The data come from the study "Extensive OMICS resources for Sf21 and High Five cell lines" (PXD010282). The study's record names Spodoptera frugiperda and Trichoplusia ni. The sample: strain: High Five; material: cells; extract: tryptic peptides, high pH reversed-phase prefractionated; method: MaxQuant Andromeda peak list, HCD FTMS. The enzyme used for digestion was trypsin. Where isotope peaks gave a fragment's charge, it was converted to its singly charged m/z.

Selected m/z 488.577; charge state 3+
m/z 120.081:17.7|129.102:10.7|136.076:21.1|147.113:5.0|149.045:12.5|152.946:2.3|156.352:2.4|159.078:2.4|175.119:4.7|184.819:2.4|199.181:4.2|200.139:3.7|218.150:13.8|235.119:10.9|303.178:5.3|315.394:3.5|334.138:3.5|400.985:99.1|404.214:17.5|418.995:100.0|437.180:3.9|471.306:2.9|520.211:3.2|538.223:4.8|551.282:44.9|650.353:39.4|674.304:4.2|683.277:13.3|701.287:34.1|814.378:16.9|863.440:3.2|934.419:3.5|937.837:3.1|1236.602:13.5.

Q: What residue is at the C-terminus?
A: It is lysine (K).

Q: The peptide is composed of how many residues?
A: Residue count: 13.

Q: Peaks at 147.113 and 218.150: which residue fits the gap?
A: Here the gap is 71.037, a match for alanine (A) with its residue mass of 71.037.

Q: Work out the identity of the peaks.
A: y1 +K (147.11), y2 +A (218.15), y4 +GE (404.21), y5 +F (551.28), y6 +V (650.35), b2 +PH (235.12), b4 +SD (437.18), b5 +T (538.22), b6 +Y (701.29), b7 +I (814.38), y1-H2O (129.10), y2-H2O (200.14), b5-H2O (520.21), b6-H2O (683.28), FGE internal (334.14), immonium F (120.08), immonium Y (136.08)

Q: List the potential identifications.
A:
* PHSDTYIVFGEAK (prob. 99%)

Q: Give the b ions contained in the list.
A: b2, b4, b5, b6 and b7.

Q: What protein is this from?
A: Nascent polypeptide-associated complex subunit alpha (LOC118280025, A0A2H1W3F3, Spodoptera frugiperda), residues 108 to 120 (not unique: other genes encoding it, 1).

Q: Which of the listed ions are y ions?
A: y1, y2, y4, y5 and y6.

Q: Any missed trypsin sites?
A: No missed cleavages.